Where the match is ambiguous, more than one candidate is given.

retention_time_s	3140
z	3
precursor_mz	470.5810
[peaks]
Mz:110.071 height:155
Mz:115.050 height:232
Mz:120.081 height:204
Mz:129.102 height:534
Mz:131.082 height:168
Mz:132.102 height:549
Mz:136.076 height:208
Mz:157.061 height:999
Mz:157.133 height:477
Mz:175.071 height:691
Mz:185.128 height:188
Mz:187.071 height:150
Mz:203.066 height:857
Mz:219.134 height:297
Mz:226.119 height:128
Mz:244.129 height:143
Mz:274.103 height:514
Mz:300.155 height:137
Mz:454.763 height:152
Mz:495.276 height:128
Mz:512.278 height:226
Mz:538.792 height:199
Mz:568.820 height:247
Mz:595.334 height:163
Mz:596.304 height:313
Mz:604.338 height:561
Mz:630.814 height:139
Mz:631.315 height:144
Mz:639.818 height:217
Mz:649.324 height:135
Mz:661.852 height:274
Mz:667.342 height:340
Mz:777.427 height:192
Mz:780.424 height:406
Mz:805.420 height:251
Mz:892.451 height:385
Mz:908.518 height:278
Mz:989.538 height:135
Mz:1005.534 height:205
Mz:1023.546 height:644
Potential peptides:
1. SDALDKIRYESL (very strong)
Modifications: none; Formula: C61H100N16O22; Precursor mass error: +1.0 ppm; Neutral mass: 1408.721 Da; Order taken from the database: R8-E10
Assigned peaks:
| m/z | ion |
|---|---|
| 203.066 | b2 |
| 175.071 | a2 |
| 1023.546 | y8 |
| 604.338 | y10^2+ |
| 132.102 | y1 |
| 274.103 | b3 |
| 157.133 | int(AL-CO) |
| 780.424 | y6 |
| 667.342 | y5 |
| 596.304 | b10^2+ |
| 219.134 | y2 |
| 908.518 | y7 |
| 661.852 | y11^2+ |
| 568.820 | y9^2+ |
| 512.278 | y8^2+ |
| 639.818 | b11^2+ |
| 136.076 | immonium Y |
| 1005.534 | y8-H2O |
| 185.128 | int(AL) |
| 595.334 | y10-H2O^2+ |
| 454.763 | y7^2+ |
| 187.071 | int(DA) |
| 631.315 | b11-H2O^2+ M+1 |
| 244.129 | int(DK) |
| 630.814 | b11-H2O^2+ |
| 300.155 | int(DAL) |
| 649.324 | y5-H2O |

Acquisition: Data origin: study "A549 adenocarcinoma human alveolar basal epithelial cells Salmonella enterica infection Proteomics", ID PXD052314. Organisms in this study: Escherichia coli and Homo sapiens. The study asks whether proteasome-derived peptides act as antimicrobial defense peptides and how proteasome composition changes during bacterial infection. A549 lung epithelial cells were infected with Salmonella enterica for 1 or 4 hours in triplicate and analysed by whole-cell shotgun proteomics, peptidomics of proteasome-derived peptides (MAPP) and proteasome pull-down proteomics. The sample: strain: A549; material: cells. These peptides were analyzed without prior protease digestion. MS/MS on Orbitrap Exploris 480, fragmentation by HCD.